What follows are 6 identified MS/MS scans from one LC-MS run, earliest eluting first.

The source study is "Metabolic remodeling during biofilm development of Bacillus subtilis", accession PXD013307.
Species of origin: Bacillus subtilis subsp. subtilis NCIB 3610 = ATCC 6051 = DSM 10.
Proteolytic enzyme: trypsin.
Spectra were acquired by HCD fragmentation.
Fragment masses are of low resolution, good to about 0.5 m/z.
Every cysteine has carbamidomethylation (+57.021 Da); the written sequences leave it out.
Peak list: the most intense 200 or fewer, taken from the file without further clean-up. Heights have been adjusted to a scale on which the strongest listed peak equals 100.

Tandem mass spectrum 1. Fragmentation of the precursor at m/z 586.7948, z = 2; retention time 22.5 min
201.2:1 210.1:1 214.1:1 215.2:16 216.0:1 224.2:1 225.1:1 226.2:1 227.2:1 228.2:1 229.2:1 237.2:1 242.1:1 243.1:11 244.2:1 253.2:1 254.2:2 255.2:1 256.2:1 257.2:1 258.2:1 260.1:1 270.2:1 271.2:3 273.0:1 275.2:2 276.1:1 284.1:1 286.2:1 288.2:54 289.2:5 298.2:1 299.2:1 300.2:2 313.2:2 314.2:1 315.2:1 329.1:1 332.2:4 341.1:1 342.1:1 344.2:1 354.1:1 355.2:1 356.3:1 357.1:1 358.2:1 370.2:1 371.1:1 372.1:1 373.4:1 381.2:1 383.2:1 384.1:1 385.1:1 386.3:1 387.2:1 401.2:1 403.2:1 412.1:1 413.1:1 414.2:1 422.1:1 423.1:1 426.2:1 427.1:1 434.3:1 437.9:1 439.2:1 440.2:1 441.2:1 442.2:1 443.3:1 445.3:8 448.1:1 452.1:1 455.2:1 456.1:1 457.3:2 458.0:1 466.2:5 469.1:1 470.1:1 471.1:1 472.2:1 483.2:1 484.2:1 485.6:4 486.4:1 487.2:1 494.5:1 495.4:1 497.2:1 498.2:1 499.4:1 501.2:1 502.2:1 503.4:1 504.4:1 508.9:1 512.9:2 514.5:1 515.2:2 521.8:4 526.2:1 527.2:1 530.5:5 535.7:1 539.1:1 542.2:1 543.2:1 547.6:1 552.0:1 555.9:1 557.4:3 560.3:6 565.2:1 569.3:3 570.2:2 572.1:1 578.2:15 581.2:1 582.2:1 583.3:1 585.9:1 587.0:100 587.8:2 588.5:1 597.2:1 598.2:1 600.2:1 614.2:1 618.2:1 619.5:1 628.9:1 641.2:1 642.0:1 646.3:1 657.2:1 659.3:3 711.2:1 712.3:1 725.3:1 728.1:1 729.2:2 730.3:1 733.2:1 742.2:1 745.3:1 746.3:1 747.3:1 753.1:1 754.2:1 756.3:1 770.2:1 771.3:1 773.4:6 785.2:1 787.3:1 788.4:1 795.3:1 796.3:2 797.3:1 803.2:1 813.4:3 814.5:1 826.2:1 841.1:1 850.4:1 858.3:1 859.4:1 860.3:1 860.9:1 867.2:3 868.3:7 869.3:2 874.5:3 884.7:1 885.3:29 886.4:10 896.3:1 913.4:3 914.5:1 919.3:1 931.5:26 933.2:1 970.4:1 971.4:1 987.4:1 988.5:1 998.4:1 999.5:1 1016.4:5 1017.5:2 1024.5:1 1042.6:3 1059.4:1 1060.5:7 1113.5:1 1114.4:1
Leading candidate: RPWSNEDLR (secure)
PTMs: none
Chemical formula: C50H77N17O16
Precursor error: +1.4 ppm
Bond coverage: 6 of 8
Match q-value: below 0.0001
Neutral mass: 1171.575 Da
Order not fixed by the main ion series: S4-N5, L8-R9
Fragment assignments: y2 +LR at 288.2, y3 +D at 403.2, y6 +SNE at 733.2, y7 +W at 919.3, y8 +P at 1016.4, b2 +RP at 254.2, b5 +WSN at 641.2, b6 +E at 770.2, b7 +D at 885.3, y2-NH3 at 271.2, y4-NH3 at 515.2, b2-NH3 at 237.2, b7-H2O at 867.2, b7-NH3 at 868.3, b5 isotope at 642.0, b6 isotope at 771.3, b7-NH3 isotope at 869.3, b7 isotope at 886.4, y8 isotope at 1017.5

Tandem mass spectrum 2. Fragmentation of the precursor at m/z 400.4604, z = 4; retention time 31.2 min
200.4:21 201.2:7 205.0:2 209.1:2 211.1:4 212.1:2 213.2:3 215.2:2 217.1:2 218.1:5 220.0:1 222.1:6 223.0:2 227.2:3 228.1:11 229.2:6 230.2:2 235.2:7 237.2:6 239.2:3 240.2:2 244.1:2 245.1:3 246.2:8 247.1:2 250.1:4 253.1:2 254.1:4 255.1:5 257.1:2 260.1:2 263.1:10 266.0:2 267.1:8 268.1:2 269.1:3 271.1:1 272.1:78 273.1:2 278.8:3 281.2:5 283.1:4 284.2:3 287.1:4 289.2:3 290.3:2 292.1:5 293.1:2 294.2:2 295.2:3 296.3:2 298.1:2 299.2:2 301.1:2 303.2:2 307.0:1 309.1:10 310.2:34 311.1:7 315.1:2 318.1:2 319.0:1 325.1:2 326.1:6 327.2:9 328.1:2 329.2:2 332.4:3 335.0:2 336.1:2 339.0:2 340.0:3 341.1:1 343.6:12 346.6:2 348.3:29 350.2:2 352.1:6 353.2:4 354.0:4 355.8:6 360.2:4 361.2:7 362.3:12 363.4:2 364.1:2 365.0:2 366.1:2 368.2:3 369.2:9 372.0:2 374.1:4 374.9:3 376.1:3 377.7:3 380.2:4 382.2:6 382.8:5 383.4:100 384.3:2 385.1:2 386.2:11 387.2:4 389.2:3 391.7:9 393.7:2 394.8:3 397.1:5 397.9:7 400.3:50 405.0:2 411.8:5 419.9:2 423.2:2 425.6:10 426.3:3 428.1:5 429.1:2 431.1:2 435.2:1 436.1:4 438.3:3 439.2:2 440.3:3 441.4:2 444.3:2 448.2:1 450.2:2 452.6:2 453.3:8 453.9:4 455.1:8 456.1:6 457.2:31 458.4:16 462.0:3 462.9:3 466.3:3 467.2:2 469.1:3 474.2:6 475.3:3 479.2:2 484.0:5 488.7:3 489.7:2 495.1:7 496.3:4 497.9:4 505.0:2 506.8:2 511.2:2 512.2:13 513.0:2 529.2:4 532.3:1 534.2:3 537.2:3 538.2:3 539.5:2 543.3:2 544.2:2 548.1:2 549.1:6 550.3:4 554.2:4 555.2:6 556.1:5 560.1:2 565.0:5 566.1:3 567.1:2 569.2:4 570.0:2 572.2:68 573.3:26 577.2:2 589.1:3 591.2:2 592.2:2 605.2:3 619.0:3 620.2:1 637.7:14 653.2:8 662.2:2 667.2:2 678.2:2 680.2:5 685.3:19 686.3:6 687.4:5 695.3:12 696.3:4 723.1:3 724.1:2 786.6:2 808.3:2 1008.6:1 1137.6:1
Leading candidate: KVDGHEGVTAMIDVK (probable)
PTMs: none
Chemical formula: C68H115N19O23S
Precursor error: -0.6 ppm
Bond coverage: 4 of 14
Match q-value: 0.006
Neutral mass: 1597.812 Da
Order not fixed by the main ion series: K1-V2, D3-G7, V8-I12, V14-K15
Fragment assignments: y2 +VK at 246.2, y3 +D at 361.2, b2 +KV at 228.1, b7²⁺ at 362.3, a2 or b4²⁺ at 200.4

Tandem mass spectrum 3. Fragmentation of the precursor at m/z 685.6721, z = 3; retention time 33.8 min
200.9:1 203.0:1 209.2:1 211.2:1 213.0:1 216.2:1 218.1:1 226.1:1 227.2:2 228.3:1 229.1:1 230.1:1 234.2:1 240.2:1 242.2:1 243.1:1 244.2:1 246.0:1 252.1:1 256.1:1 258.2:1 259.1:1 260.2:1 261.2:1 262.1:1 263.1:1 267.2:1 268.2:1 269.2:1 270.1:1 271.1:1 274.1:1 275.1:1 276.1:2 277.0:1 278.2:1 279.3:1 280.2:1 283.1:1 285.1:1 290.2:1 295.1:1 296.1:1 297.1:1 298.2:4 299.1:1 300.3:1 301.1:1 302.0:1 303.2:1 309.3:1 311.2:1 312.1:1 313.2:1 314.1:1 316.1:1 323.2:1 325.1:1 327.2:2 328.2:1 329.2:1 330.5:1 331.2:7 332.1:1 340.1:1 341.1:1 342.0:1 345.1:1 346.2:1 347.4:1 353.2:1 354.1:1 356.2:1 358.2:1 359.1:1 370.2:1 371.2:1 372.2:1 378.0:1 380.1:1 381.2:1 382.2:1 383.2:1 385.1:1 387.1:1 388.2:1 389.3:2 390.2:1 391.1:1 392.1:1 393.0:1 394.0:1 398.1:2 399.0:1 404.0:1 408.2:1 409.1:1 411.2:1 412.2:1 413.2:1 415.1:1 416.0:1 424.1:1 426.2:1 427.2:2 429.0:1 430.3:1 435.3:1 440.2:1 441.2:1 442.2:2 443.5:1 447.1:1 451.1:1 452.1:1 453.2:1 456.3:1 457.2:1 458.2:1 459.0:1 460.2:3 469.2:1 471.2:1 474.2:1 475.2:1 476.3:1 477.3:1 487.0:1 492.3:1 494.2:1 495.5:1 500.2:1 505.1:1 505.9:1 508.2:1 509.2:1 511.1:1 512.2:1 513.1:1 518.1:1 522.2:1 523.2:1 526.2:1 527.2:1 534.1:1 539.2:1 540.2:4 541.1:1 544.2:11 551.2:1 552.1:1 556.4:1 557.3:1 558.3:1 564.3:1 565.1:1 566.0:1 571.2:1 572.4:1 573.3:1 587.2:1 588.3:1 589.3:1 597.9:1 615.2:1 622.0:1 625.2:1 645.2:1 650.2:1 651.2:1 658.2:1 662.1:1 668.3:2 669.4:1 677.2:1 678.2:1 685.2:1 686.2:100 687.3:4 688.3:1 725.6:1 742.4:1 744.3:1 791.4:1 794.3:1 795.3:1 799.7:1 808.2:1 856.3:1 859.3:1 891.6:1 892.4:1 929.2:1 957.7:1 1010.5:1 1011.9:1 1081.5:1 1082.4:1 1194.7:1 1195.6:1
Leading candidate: AAMALNCEIATDTKFDRK (probable)
PTMs: only the fixed ones
Chemical formula: C86H143N25O29S2
Precursor error: +1.0 ppm
Bond coverage: 6 of 17
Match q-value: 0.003
Neutral mass: 2053.994 Da
Order not fixed by the main ion series: A1-M3, L5-C7, I9-A10, T11-D16, R17-K18
Fragment assignments: y2 +RK at 303.2, y8 at 1010.5, y10 +IA at 1194.7, y11³⁺ +E at 442.2, y14²⁺ +LNC at 856.3, b3 +AAM at 274.1, b4 +A at 345.1, b10²⁺ at 523.2, b4-H2O at 327.2, a6 at 544.2

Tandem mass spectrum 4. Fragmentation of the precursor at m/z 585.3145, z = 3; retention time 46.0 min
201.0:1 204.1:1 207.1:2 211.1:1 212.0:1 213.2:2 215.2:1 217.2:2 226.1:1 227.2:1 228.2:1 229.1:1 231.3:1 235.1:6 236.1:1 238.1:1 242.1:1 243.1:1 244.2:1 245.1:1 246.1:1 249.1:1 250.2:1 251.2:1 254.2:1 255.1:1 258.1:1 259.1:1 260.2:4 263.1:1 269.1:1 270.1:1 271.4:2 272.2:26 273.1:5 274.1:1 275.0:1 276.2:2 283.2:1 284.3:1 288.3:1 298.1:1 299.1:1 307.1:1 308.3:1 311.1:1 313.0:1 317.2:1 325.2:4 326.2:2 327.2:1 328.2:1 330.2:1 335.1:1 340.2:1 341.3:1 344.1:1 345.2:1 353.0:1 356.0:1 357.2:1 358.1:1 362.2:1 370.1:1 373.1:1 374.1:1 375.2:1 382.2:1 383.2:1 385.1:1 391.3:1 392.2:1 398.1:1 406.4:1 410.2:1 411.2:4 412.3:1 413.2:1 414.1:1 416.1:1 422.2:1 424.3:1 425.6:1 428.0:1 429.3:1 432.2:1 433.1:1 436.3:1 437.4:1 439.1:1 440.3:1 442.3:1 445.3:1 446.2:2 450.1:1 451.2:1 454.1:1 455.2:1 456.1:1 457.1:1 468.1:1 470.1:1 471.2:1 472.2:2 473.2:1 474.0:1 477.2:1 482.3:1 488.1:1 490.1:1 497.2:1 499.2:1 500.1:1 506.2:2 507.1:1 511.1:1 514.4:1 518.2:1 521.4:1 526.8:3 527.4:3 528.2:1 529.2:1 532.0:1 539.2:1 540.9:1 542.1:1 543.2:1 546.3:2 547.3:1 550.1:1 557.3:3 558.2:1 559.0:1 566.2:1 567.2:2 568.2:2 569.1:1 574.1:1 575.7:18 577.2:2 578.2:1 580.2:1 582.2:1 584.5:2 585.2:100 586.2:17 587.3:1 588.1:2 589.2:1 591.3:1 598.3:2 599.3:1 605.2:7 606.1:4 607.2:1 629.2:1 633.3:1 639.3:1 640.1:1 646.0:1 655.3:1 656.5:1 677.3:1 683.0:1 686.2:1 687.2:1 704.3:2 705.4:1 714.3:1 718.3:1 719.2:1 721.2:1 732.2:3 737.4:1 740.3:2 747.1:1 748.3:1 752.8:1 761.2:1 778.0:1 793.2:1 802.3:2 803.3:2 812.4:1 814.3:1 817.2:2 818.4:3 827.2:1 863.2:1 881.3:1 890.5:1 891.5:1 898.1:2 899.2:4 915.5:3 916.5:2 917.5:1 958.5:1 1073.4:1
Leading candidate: KFDVDPHLENIWIK (secure)
PTMs: none
Chemical formula: C83H124N20O22
Precursor error: +1.0 ppm
Bond coverage: 6 of 13
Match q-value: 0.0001
Neutral mass: 1752.922 Da
Order not fixed by the main ion series: K1-F2, D3-D5, E9-W12, I13-K14
Fragment assignments: y2 +IK at 260.2, y6 at 802.3, y7 +L at 915.5, y8²⁺ +H at 526.8, y9²⁺ +P at 575.7, b2 +KF at 276.2, b5 +DVD at 605.2, b7-H2O²⁺ at 411.2, a5 at 577.2, y7 isotope at 916.5

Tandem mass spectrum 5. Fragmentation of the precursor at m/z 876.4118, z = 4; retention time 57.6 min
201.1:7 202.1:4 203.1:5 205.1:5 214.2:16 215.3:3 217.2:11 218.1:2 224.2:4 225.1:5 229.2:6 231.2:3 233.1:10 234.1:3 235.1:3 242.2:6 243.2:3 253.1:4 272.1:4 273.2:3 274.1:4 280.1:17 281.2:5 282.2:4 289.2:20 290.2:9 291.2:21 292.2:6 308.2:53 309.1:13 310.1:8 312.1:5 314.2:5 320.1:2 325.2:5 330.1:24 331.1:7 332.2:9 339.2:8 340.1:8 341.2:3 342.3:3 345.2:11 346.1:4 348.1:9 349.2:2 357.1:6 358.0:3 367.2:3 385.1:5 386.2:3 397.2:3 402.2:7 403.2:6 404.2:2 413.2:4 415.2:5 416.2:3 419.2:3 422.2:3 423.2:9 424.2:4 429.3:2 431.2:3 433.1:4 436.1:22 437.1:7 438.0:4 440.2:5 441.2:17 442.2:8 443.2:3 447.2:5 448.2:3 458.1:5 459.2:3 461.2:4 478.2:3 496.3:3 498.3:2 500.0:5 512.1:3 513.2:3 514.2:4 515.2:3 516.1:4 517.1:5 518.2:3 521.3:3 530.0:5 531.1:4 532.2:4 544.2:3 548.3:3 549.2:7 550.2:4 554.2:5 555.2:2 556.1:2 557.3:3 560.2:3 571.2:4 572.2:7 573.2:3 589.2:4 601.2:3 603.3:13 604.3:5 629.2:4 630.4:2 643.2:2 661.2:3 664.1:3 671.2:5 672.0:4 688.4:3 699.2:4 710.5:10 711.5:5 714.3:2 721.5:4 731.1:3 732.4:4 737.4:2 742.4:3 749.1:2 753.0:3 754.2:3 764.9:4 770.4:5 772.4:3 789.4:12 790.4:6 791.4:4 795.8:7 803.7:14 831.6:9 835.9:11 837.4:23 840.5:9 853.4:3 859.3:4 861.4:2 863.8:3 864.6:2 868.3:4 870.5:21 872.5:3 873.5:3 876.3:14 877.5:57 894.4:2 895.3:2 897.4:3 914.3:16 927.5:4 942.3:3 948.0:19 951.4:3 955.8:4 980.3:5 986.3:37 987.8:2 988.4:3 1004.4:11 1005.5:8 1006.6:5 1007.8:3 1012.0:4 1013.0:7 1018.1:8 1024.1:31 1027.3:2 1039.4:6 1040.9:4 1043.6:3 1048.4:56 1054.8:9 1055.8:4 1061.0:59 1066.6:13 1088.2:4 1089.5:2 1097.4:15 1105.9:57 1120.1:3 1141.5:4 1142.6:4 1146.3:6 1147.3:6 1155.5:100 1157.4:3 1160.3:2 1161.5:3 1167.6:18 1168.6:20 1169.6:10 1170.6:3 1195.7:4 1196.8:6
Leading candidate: FCQLDTMVTVVDANRFWHDYQSGESLLDR (probable)
PTMs: only the fixed ones
Chemical formula: C153H228N42O49S2
Precursor error: +2.8 ppm
Bond coverage: 9 of 28
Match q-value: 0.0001
Neutral mass: 3501.618 Da
Order not fixed by the main ion series: F1-C2, D5-W17, H18-D19, Q21-S22, S25-R29
Fragment assignments: y5 at 603.3, y6 +E at 732.4, y7 +G at 789.4, y9 +QS at 1004.4, y10 +Y at 1167.6, y12²⁺ +HD at 710.5, b2 +FC at 308.2, b3 +Q at 436.1, b4 +L at 549.2, b19²⁺ at 1168.6, a2 at 280.1, b3 isotope at 437.1, y5 isotope at 604.3, y7 isotope at 790.4, y9 isotope at 1005.5

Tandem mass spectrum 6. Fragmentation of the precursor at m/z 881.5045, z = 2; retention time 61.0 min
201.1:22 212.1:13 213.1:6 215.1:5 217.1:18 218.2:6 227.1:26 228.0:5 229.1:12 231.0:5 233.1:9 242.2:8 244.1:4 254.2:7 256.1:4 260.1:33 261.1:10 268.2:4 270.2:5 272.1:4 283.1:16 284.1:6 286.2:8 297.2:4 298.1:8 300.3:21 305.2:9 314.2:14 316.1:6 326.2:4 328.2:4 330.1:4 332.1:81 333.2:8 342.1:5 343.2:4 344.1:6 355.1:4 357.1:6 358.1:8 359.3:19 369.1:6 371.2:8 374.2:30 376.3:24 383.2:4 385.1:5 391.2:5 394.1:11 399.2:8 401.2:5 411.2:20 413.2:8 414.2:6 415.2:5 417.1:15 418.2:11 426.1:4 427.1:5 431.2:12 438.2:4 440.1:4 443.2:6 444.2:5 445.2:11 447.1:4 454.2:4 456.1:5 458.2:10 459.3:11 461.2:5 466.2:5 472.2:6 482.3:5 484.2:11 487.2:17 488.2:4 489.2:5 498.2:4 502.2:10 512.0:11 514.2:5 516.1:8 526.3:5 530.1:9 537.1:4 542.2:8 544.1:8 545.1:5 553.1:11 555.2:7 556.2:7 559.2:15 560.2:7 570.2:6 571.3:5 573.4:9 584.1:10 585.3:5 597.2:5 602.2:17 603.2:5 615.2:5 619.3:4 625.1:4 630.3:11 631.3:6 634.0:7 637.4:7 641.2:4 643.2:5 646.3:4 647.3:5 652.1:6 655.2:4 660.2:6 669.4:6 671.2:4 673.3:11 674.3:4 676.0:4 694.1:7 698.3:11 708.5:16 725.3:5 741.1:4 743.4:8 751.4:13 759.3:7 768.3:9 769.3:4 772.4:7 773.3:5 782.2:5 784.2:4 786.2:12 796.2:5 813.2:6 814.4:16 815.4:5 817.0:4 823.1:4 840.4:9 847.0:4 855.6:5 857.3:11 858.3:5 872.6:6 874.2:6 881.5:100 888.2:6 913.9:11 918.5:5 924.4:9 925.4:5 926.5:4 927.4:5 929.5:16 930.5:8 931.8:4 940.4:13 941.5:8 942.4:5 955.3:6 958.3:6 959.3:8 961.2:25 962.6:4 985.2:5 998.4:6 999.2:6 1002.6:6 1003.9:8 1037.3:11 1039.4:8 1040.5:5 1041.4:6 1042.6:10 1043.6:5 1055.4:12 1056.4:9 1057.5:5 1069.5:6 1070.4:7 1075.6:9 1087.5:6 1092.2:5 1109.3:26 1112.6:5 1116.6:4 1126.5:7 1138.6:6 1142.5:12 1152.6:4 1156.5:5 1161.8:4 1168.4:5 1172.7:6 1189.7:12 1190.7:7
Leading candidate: LFDITGLKDIIDISAK (probable)
PTMs: none
Chemical formula: C81H136N18O25
Precursor error: +1.2 ppm
Bond coverage: 8 of 15
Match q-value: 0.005
Neutral mass: 1760.994 Da
Order not fixed by the main ion series: L1-D3, K8-D9, I11-I13, S14-K16
Fragment assignments: y3 +SAK at 305.2, y6 +IDI at 646.3, y7 +I at 759.3, y9 +KD at 1002.6, y11 +GL at 1172.7, y13²⁺ +IT at 694.1, b3 +LFD at 376.3, b4 +I at 489.2, b6 +TG at 647.3, b10 at 1116.6, b3-H2O at 358.1, a2 at 233.1, a6 at 619.3